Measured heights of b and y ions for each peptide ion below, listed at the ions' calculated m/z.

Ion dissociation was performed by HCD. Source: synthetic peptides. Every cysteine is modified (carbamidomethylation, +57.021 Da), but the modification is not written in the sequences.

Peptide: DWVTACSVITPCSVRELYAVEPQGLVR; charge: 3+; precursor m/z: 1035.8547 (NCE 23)
175.119: 59 <y1>
302.114: 999 <b2>
401.182: 441 <b3>
502.230: 264 <b4>
573.267: 206 <b5>
669.404: 294 <y6>
733.297: 147 <b6>
765.425: 59 <y13(2+)>
798.447: 176 <y7>
820.329: 88 <b7>
858.476: 29 <y15(2+)>
897.515: 147 <y8>
919.398: 118 <b8>
938.491: 29 <y16(2+)>
968.552: 118 <y9>
987.017: 940 <y17(2+)>
1032.482: 118 <b9>
1037.541: 823 <y18(2+)>
1094.083: 911 <y19(2+)>
1131.616: 147 <y10>
1133.530: 118 <b10>
1143.617: 235 <y20(2+)>
1187.133: 441 <y21(2+)>
1267.149: 529 <y22(2+)>
1302.667: 264 <y23(2+)>
1353.191: 411 <y24(2+)>
1402.725: 88 <y25(2+)>

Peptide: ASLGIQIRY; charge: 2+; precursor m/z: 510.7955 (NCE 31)
159.076: 120 <b2>
182.081: 80 <y1>
272.160: 10 <b3>
329.182: 130 <b4>
338.182: 110 <y2>
346.708: 50 <y5(2+)>
431.761: 120 <y7(2+)>
442.266: 20 <b5>
451.266: 160 <y3>
579.325: 490 <y4>
692.409: 190 <y5>
749.430: 999 <y6>
839.510: 10 <b8>
862.515: 200 <y7>
949.547: 40 <y8>

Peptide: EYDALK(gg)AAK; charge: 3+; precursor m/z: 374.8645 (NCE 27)
145.097: 10 <y3(2+)>
147.113: 529 <y1>
218.150: 480 <y2>
266.166: 280 <y4(2+)>
289.187: 999 <y3>
293.113: 30 <b2>
322.708: 290 <y5(2+)>
358.227: 120 <y6(2+)>
408.140: 70 <b3>
415.740: 40 <y7(2+)>
479.177: 40 <b4>
497.272: 10 <y8(2+)>
531.325: 679 <y4>
644.409: 330 <y5>
715.446: 60 <y6>
830.473: 30 <y7>

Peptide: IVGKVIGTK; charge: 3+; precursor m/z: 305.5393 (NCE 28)
147.113: 380 <y1>
213.160: 140 <b2>
248.160: 190 <y2>
270.181: 50 <b3>
305.182: 879 <y3>
323.218: 160 <y6(2+)>
351.729: 539 <y7(2+)>
398.276: 110 <b4>
401.263: 350 <y8(2+)>
418.266: 679 <y4>
497.345: 50 <b5>
517.334: 999 <y5>
645.429: 140 <y6>
702.451: 889 <y7>

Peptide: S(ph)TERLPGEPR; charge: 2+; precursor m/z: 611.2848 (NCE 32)
175.119: 90 <y1>
272.172: 999 <y2>
412.741: 90 <y7(2+)>
458.236: 10 <y4>
477.262: 30 <y8(2+)>
527.786: 210 <y9(2+)>
555.289: 150 <y5>
667.281: 10 <b5>
668.373: 60 <y6>
950.398: 70 <b8>

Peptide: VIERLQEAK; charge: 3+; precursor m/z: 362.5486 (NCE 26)
147.113: 170 <y1>
213.160: 40 <b2>
218.150: 220 <y2>
347.193: 30 <y3>
372.722: 60 <y6(2+)>
437.243: 749 <y7(2+)>
470.267: 20 <b8(2+)>
475.251: 10 <y4>
493.785: 999 <y8(2+)>
588.335: 20 <y5>
873.479: 10 <y7>

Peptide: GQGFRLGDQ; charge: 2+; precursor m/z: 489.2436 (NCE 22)
147.076: 270 <y1>
186.087: 789 <b2>
243.109: 100 <b3>
262.103: 90 <y2>
319.125: 70 <y3>
390.177: 30 <b4>
396.704: 50 <y7(2+)>
416.209: 30 <b8(2+)>
432.209: 110 <y4>
460.733: 70 <y8(2+)>
546.278: 100 <b5>
588.310: 110 <y5>
659.362: 60 <b6>
716.384: 50 <b7>
735.378: 100 <y6>
792.400: 999 <y7>
831.411: 140 <b8>

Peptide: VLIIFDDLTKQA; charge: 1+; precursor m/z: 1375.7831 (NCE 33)
213.160: 509 <b2>
218.114: 90 <y2>
326.244: 999 <b3>
346.208: 270 <y3>
439.328: 370 <b4>
447.256: 190 <y4>
560.340: 120 <y5>
586.396: 120 <b5>
675.367: 200 <y6>
790.394: 100 <y7>
816.450: 599 <b7>
929.534: 130 <b8>
937.463: 150 <y8>
1030.582: 110 <b9>
1050.547: 80 <y9>
1158.677: 60 <b10>
1163.631: 40 <y10>
1286.735: 370 <b11>

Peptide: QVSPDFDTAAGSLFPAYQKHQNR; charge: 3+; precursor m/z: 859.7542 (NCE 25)
228.134: 341 <b2>
277.643: 24 <y4(2+)>
315.166: 292 <b3>
554.279: 73 <y4>
571.297: 195 <y9(2+)>
644.831: 97 <y10(2+)>
701.373: 49 <y11(2+)>
744.889: 73 <y12(2+)>
773.400: 219 <y13(2+)>
808.918: 219 <y14(2+)>
810.433: 49 <y6>
844.437: 195 <y15(2+)>
894.961: 292 <y16(2+)>
952.474: 390 <y17(2+)>
1026.008: 171 <y18(2+)>
1083.522: 122 <y19(2+)>
1132.048: 731 <y20(2+)>
1141.586: 219 <y9>
1175.564: 999 <y21(2+)>
1225.098: 49 <y22(2+)>
1288.655: 73 <y10>

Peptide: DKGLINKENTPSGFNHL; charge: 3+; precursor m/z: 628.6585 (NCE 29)
132.102: 90 <y1>
244.129: 310 <b2>
269.161: 230 <y2>
301.151: 110 <b3>
383.204: 120 <y3>
386.193: 470 <y7(2+)>
414.235: 160 <b4>
436.717: 50 <y8(2+)>
449.753: 60 <b8(2+)>
506.775: 50 <b9(2+)>
527.319: 160 <b5>
530.272: 40 <y4>
557.299: 110 <b10(2+)>
587.294: 200 <y5>
605.825: 20 <b11(2+)>
622.307: 120 <y11(2+)>
641.362: 30 <b6>
674.326: 230 <y6>
679.328: 140 <y12(2+)>
735.870: 190 <y13(2+)>
751.386: 180 <b14(2+)>
771.378: 999 <y7>
792.412: 90 <y14(2+)>
808.407: 90 <b15(2+)>
820.923: 539 <y15(2+)>
872.426: 120 <y8>
898.499: 30 <b8>
986.469: 120 <y9>
1113.590: 70 <b10>
1115.512: 60 <y10>